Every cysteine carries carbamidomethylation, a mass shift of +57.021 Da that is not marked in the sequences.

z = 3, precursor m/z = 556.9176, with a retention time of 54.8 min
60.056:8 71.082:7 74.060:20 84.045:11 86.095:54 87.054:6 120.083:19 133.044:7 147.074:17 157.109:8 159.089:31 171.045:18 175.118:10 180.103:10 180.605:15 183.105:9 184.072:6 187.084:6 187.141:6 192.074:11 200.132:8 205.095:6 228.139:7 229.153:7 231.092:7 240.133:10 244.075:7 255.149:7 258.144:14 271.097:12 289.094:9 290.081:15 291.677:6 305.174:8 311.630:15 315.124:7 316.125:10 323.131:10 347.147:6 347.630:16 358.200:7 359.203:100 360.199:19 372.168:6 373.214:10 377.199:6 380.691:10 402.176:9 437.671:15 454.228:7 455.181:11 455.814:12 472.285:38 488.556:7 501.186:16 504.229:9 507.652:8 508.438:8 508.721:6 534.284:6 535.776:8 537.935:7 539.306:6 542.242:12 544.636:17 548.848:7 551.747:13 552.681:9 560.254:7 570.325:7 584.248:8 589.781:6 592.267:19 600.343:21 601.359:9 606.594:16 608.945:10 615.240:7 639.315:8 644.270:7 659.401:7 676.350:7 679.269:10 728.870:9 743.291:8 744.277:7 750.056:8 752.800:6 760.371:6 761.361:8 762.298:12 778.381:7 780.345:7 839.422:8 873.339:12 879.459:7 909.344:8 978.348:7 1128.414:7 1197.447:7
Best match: ESFWETECQLPSR
Match confidence: confident
Modifications: only the fixed ones
Formula: C72H105N19O25S
Mass error: +3.6 ppm
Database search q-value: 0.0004
Protein match: Epidermis-specific secreted glycoprotein EP1 (L484_018658, W9S9U6)
Protein positions: 305-317
Precursor neutral mass: 1667.731 Da
Residues whose order the peaks leave open: E1-W4, T6-E7, P11-S12
Interpreted peaks: 74.060 is Imm-T | 84.045 is Imm-E-H2O | 86.095 is Imm-L/I | 120.083 is Imm-F | 133.044 is Imm-C(cam) | 157.109 is y1-H2O | 159.089 is Imm-W | 175.118 is y1 | 180.103 is y3^2+ | 359.203 is y3 | 380.691 is y6^2+ | 402.176 is internal-CQL | 472.285 is y4 | 551.747 is y9-NH3^2+ | 560.254 is y9^2+ | 600.343 is y5 | 679.269 is b5 | 760.371 is y6 | 762.298 is b6-H2O | 909.344 is b7 | 1197.447 is b9

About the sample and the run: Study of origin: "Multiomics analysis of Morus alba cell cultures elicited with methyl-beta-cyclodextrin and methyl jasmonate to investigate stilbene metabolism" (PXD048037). The sample material stems from Morus alba. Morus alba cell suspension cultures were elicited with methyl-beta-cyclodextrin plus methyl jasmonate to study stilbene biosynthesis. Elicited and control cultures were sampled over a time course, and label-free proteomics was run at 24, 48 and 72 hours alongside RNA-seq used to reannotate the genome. Conditions of this sample: material: suspension culture cells; extract: total protein, phenol extraction, tryptic digest. The peptides come from proteins digested with trypsin. Acquisition details: instrument 6550 iFunnel Q-TOF LC/MS, fragmentation CID.